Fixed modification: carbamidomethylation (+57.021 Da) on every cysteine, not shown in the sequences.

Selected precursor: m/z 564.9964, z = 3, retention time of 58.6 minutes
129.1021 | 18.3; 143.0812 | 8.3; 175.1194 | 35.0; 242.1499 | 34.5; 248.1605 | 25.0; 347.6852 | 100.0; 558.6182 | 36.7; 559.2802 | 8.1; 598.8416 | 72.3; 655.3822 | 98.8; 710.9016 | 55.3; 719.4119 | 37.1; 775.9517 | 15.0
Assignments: 248.1605 (y2), 598.8416 (y12++), 655.3822 (y13++), 719.4119 (y14++), 775.9517 (y15++), 143.0812 (b2), 129.1021 (y1-H2O), 710.9016 (y14-NH3++), 242.1499 (internal LQ)
Top candidate: AALQLAQGGHKTAVVTK [very likely, 90%]
Share of listed intensity explained: 67%; Bond coverage: 5 of 16; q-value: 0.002; Species: Pseudomonas putida; Stretches of unproven order: A6-V15, T16-K17

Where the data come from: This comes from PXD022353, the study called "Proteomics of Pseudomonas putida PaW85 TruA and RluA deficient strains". The origin of the sample is Pseudomonas putida KT2440. Sample conditions: strain: PaW85 (KT2440 isogenic); material: whole cells; genotype: rluA deletion; medium: M9 glucose + casamino acids; time: mid-log phase. Proteins were digested with trypsin. The measurements were made on LTQ Orbitrap XL.